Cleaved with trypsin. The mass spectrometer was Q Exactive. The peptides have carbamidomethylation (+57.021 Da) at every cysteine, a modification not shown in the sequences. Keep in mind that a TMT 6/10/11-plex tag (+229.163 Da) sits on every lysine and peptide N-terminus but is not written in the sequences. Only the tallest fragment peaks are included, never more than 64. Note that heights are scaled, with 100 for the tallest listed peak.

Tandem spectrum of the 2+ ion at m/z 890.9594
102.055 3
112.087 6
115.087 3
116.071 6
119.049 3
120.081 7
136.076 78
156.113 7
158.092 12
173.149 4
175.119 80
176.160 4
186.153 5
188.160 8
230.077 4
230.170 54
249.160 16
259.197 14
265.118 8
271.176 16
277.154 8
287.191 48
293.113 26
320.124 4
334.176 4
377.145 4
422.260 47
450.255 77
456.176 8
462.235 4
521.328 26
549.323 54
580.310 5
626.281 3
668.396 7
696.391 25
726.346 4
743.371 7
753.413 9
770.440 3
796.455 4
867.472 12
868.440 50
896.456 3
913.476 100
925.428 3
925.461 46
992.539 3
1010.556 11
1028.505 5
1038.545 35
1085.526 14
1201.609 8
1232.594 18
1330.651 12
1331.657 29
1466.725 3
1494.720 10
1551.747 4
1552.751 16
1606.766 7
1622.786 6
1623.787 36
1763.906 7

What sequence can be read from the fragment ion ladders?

The precursor appears at m/z 890.9594 with charge 2+; its neutral mass is 1779.904 Da.

y series read C-terminus first; origin at water plus a proton (19.018):
y1 175.119: +156.101 = R
y? 580.310: +405.191 = unidentified residues
y? 743.371: +163.061 = Y
y? 913.476: +170.105 = possibly A + V, or G + L/I (order not shown)
y? 1028.505: +115.029 = D
y? 1085.526: +57.021 = G
y? 1232.594: +147.068 = F
y? 1331.657: +99.063 = V
y? 1494.720: +163.063 = Y
Subtracting the last y ion from MH+: 286.19 = G with the terminal +229.16

b-ion series, N-terminus onward, starting at 1.007 (a proton):
b1 287.191: +286.184 = G with the terminal +229.16
b2 450.255: +163.064 = Y
b3 549.323: +99.068 = V
b4 696.391: +147.068 = F
b5 753.413: +57.022 = G
b6 868.440: +115.027 = D
b7 925.461: +57.021 = G
b8 1038.545: +113.084 = L/I
b9 1201.609: +163.064 = Y
b10 1330.651: +129.042 = E
Gap between the last b ion and the whole peptide (MH+, less water): 432.25 = unidentified residues

Between the cleavages of b 1330.651 and y 175.119, by the precursor mass: 276.15 = possibly L/I + Y (order not shown)

From these steps alone: GYVFGDGLYE[276.15 Da]R. Mass does not tell L from I, so L stands for either.

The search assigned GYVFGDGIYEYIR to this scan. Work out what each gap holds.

Gap 276.15 -> YI (276.147)
Calculated mass 1779.903 Da; observed 1779.904 Da.

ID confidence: 0.99
Peaks accounted for: immonium E (102.055), immonium R-NH3 (112.087), immonium F (120.081), immonium Y (136.076), y1-NH3 (158.092), y1 (175.119), int GDG (230.077), whole tag (230.170), int IY-CO (249.160), a1 (259.197), int YE-CO (265.118), y2-NH3 (271.176), int IY (277.154), b1 (287.191), int YE (293.113), int FGD (320.124), int GIY (334.176), int FGDG (377.145), a2 (422.260), b2 (450.255), int YEY (456.176), a3 (521.328), b3 (549.323), y4 (580.310), a4 (668.396), b4 (696.391), y5-NH3 (726.346), y5 (743.371), b5 (753.413), b6 (868.440), y7-NH3 (896.456), y7 (913.476), b7 (925.461), a8 (1010.556), y8 (1028.505), b8 (1038.545), y9 (1085.526), b9 (1201.609), y10 (1232.594), b10 (1330.651), y11 (1331.657), y12 (1494.720)